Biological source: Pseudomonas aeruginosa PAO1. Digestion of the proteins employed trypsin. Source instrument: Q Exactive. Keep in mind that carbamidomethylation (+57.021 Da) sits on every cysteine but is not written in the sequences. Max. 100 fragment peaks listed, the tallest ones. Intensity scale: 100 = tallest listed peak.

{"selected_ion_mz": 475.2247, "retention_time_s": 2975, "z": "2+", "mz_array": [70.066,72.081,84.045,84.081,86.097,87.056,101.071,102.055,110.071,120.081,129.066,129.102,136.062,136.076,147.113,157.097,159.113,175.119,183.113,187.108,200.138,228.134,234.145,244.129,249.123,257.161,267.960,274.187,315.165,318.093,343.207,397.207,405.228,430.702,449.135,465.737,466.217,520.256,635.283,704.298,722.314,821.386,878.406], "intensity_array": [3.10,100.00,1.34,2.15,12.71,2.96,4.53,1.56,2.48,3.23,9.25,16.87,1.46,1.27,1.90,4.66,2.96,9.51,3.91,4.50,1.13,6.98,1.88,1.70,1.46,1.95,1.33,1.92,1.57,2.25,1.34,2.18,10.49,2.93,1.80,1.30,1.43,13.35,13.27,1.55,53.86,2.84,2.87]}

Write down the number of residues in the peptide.
Number of residues: 9.

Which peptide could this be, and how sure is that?
AGVSDDMVR
ID confidence: 99%

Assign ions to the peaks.
72.081 [Imm-V], 101.071 [a2], 129.066 [b2], 129.102 [int. GV-CO], 157.097 [int. GV], 159.113 [int. VS-CO], 175.119 [y1], 187.108 [int. VS], 200.138 [a3], 228.134 [b3], 244.129 [int. GVS], 257.161 [y2-NH3], 274.187 [y2], 315.165 [b4], 318.093 [int. SDD], 405.228 [y3], 430.702 [y8-H2O(2+)], 449.135 [int. SDDM], 466.217 [precursor-H2O(2+)], 520.256 [y4], 635.283 [y5], 704.298 [y6-H2O], 722.314 [y6], 821.386 [y7], 878.406 [y8]

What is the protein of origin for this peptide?
Homocysteine synthase (metY, Q9HUE4), residues 393 to 401.

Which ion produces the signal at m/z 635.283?
m/z 635.283 represents y5, namely the last 5 residues (DDMVR), charge 1+.